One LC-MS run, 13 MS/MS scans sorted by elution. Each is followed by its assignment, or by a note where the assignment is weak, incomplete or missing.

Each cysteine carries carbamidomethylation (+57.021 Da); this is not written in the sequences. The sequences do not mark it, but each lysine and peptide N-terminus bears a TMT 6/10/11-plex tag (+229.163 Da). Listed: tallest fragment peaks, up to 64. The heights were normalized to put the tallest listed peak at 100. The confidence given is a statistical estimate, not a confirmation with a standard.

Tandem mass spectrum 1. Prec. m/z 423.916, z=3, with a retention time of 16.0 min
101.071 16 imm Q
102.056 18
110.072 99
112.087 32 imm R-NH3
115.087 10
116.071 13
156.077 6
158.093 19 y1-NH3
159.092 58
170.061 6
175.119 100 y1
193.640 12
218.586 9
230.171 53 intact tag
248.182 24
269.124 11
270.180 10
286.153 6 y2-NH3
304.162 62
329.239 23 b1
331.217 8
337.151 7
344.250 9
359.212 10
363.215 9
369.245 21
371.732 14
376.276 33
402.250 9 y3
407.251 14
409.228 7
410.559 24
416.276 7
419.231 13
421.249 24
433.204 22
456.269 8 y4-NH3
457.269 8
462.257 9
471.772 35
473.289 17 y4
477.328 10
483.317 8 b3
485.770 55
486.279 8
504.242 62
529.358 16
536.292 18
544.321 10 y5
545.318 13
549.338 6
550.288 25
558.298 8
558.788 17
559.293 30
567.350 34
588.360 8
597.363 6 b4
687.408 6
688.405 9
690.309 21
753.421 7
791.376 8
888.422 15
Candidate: VPGNQAAVQR picked at isotope +1
Reliability: 99%
Formula: C51[13C]4H94N17[15N]O16
Taxon: Rattus norvegicus
Order not shown by the fragments: P2-G3, V8-Q9

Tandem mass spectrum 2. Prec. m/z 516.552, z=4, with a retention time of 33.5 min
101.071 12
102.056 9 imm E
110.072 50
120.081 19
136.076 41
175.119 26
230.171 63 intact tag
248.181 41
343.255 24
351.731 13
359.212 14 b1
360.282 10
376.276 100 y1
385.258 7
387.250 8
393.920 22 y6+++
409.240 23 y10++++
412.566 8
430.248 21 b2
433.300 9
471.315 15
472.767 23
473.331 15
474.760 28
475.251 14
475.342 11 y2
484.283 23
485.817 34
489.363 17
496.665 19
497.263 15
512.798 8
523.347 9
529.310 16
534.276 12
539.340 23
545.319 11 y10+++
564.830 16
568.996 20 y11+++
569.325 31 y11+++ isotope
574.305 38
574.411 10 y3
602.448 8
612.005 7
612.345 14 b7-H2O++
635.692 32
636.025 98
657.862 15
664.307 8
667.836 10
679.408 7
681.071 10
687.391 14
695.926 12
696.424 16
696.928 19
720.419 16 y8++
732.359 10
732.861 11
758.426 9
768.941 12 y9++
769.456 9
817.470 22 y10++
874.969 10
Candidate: EAPPMEKPEVVK, carrying a sodium ion in place of a proton (+21.982 Da) at an undetermined site
Reliability: 90%

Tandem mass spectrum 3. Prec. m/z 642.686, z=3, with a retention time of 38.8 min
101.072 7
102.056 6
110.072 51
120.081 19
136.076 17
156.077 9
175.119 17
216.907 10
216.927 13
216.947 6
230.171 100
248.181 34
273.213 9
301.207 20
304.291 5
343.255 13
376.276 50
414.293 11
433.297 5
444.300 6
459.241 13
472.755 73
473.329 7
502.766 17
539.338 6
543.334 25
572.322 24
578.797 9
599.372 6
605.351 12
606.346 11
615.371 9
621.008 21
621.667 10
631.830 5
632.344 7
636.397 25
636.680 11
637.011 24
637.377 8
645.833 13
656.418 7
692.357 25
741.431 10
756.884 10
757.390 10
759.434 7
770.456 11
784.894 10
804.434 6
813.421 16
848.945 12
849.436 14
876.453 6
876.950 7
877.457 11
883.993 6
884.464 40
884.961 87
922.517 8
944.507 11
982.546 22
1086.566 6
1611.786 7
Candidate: unassigned

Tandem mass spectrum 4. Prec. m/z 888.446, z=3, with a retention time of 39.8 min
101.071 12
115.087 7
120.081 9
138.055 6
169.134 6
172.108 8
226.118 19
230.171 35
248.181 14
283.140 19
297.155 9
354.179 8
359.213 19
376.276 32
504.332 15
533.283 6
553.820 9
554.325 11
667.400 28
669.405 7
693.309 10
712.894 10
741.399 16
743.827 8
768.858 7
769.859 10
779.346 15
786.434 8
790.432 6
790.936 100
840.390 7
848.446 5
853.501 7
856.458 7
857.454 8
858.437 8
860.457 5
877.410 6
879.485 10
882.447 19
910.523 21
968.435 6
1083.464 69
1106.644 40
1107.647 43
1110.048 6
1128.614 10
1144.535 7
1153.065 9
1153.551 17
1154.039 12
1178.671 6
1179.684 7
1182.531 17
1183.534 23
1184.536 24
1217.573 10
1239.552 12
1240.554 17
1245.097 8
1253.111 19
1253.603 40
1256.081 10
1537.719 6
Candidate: no confident match

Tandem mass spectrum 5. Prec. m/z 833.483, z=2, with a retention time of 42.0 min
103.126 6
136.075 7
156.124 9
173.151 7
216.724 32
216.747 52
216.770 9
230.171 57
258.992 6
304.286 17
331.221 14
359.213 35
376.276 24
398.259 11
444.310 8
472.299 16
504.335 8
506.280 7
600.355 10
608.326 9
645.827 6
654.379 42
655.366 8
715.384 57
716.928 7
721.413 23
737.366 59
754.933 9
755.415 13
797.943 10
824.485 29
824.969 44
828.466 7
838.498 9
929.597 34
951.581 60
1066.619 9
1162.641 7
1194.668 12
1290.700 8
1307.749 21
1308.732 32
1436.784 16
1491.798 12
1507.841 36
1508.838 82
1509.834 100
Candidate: no peptide assigned

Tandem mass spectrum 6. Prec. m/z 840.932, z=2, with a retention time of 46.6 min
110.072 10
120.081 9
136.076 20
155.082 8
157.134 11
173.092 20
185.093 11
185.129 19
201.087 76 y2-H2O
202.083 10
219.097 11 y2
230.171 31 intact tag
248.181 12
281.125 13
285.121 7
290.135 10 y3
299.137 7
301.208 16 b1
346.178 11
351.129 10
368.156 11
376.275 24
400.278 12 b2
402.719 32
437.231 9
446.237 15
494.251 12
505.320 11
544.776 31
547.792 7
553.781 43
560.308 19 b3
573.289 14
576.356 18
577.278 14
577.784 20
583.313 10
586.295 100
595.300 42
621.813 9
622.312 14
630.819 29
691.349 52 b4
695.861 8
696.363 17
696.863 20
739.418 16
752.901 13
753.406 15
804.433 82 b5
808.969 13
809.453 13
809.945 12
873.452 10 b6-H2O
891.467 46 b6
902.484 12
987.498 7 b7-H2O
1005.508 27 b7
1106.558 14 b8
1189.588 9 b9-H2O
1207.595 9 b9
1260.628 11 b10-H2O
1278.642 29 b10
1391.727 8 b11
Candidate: AVCMLSNTTAIAEA
Reliability: 99%
Formula: C67[13C]4H122N17[15N]O24S2
Termini: one end was not made by the enzyme
Order not shown by the fragments: E13-A14

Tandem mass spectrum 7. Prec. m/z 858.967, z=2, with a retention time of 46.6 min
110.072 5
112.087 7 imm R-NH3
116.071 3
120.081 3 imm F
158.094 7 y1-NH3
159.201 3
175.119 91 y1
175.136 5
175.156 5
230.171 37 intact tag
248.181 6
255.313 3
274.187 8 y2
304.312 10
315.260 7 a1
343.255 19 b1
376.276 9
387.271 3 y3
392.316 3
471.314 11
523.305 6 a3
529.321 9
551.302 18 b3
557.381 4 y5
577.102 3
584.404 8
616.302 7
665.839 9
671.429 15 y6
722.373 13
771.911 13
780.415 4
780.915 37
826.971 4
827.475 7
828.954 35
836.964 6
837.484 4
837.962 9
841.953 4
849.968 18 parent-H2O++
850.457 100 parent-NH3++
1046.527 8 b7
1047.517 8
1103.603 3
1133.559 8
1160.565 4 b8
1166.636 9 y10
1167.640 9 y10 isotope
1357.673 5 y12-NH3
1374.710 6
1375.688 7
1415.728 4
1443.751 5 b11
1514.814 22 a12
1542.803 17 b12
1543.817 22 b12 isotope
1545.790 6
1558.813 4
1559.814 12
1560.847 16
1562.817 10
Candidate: LGEYGFQNAVLVR with a sodium ion in place of a proton (+21.982 Da) (unlocalised)
Reliability: 90%
Taxon: Rattus norvegicus

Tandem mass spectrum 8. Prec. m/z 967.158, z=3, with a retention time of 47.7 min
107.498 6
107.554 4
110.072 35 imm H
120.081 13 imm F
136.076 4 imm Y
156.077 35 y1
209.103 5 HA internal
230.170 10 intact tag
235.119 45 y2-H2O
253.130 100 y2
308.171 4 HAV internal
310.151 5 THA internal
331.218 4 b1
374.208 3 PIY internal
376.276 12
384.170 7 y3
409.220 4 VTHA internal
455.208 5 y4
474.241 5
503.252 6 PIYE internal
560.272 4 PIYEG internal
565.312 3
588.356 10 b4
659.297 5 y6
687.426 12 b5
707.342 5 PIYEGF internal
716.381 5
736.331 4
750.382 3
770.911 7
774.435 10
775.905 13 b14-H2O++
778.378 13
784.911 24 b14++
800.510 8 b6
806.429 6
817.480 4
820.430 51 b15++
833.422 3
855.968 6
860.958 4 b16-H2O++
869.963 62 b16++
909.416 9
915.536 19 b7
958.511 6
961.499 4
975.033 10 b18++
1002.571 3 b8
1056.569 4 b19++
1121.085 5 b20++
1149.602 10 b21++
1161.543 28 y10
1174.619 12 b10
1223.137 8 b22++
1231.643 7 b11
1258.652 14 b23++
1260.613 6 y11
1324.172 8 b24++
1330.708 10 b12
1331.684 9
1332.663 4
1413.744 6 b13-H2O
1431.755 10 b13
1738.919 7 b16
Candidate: TTGVVLDSGDGVTHAVPIYEGFAMPH
Reliability: 99%
Formula: C127[13C]4H200N31[15N]O40S
Termini: one end was not made by the enzyme
Order not shown by the fragments: T2-V4, G9-D10, P17-I18

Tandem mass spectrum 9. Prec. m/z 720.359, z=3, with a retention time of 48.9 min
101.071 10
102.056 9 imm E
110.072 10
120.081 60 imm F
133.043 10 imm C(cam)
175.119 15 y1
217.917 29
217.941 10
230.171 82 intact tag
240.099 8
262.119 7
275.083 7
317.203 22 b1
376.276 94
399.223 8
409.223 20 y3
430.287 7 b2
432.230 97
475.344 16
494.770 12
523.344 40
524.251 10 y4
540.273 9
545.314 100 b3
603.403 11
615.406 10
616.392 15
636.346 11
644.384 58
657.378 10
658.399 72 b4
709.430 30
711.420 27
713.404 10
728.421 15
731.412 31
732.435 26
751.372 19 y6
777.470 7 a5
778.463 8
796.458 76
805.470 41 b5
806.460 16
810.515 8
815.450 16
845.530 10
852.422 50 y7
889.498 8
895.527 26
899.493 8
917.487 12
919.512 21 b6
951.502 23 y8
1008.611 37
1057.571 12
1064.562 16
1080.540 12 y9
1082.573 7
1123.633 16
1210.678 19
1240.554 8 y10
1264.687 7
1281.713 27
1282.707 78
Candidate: SLDLFNCEVTNLN[+0.9840]AYR
Reliability: 50%
Close rivals: SLDLFNCEVTN[+0.9840]LNAYR (50%)
Positional isomers that this scan does not fully resolve.
Taxon: Rattus norvegicus

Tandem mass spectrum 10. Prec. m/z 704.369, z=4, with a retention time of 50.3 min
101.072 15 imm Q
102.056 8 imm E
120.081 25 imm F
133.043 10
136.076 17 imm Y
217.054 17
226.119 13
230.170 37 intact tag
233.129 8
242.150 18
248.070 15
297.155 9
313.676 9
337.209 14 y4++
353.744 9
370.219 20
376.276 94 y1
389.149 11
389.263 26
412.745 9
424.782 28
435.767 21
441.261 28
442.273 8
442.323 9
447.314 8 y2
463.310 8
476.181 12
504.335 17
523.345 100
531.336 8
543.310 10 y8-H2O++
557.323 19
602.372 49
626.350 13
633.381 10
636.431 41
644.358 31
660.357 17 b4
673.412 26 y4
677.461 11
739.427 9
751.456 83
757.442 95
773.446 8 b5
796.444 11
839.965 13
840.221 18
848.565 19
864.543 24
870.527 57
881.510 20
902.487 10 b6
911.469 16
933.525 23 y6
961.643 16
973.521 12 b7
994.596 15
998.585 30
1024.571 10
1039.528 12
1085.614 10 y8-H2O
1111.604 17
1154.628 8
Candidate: GPFELEAFYSDPQAVPYPEAK picked at isotope +1
Reliability: 90%
Formula: C127[13C]8H195N25[15N]2O38
Taxon: Rattus norvegicus
Order not shown by the fragments: G1-E4, F8-V15, P16-Y17, P18-E19

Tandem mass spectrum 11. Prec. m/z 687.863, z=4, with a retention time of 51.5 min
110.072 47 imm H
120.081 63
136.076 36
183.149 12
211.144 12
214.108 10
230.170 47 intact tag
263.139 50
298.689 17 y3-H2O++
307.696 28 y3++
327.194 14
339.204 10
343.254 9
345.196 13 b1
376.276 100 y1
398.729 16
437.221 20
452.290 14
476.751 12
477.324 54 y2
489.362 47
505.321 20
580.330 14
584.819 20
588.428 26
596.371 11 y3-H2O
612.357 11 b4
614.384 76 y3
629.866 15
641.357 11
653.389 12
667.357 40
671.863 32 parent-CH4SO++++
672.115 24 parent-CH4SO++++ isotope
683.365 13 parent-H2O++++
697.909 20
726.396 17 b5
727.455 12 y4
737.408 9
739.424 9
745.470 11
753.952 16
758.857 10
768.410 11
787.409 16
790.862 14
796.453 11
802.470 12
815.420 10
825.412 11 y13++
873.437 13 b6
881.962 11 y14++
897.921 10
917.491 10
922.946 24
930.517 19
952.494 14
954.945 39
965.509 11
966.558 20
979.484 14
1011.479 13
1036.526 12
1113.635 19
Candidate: DGPLNM[+15.9949]ILDDGGDLTNLIHTK, carrying a sodium ion in place of a proton (+21.982 Da) at an undetermined site
Reliability: 90%
Taxon: Rattus norvegicus

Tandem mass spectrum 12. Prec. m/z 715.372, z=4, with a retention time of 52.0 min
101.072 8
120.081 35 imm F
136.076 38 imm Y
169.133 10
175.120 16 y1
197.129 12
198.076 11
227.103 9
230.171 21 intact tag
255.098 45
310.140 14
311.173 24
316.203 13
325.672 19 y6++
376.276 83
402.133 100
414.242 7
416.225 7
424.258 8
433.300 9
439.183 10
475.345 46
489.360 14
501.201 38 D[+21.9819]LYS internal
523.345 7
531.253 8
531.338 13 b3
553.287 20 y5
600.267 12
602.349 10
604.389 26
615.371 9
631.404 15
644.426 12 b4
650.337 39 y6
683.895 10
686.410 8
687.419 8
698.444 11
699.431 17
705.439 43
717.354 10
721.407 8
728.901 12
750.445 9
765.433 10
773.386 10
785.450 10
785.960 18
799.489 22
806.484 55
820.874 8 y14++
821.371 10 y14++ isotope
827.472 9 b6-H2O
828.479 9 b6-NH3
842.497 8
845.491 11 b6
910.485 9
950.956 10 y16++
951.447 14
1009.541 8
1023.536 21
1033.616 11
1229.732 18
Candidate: STLINSLFLTDLYSPEYPGPSHR + a sodium ion in place of a proton (+21.982 Da) (site open)
Reliability: 40%

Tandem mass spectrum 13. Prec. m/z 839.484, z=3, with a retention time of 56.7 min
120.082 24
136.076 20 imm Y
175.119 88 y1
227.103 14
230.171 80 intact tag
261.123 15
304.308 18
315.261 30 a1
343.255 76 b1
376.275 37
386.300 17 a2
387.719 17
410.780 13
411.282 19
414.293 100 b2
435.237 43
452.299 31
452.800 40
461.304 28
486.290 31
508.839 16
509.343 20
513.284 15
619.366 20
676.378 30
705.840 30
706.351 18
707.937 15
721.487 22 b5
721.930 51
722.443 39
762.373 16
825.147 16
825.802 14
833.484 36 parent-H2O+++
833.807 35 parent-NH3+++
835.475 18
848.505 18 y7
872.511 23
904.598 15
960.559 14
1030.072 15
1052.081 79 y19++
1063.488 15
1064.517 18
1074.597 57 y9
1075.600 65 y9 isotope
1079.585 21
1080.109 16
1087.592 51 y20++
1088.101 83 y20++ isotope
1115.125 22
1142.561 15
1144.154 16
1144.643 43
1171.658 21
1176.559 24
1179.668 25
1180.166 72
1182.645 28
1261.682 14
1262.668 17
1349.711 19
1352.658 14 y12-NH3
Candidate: LAPPLVTLLSGEPEVQYVALR + a sodium ion in place of a proton (+21.982 Da) (site open)
Reliability: 40%

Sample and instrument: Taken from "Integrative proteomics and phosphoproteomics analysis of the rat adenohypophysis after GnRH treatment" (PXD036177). This one is from Rattus norvegicus. Recorded for this sample: material: adenohypophysis; multiplexed conditions: negative control and GnRH (gonadorelin) treated. Peptides were generated by digestion with trypsin. Instrument and fragmentation method: Q Exactive HF, HCD.